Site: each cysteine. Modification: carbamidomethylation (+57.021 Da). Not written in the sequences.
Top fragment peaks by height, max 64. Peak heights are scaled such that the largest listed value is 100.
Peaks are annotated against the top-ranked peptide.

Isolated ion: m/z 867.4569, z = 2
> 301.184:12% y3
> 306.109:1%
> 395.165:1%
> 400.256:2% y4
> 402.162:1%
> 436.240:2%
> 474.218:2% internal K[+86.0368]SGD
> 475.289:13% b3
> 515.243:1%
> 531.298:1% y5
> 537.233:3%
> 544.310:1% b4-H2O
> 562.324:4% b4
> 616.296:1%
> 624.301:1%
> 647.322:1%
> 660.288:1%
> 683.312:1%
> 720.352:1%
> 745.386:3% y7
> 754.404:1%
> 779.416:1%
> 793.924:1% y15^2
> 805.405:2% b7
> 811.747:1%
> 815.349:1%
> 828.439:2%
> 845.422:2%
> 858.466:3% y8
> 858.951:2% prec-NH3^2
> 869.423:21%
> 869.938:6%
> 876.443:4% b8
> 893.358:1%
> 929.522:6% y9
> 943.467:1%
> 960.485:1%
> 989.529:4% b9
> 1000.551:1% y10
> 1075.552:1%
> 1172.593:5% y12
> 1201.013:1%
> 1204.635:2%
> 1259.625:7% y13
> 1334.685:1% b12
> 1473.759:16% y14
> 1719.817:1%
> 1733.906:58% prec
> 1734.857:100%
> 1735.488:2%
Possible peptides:
#1 FLK[+86.0368]SGDAAIVDMVPGK: 90%
PTMs: hydroxyisobutyrylation on K3; Explained intensity: 48%; Bonds covered: 11 of 15; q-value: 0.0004; Protein's organism: Mus musculus; Neutral mass: 1732.899 Da; Order not fixed by the main ion series: G5-D6, V10-D11, P14-K16

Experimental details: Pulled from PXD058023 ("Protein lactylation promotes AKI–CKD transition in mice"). The sample comes from Mus musculus. Protease: trypsin. Mass spectrometer: timsTOF Pro. The software merged each recognised isotope cluster into one peak at charge 1.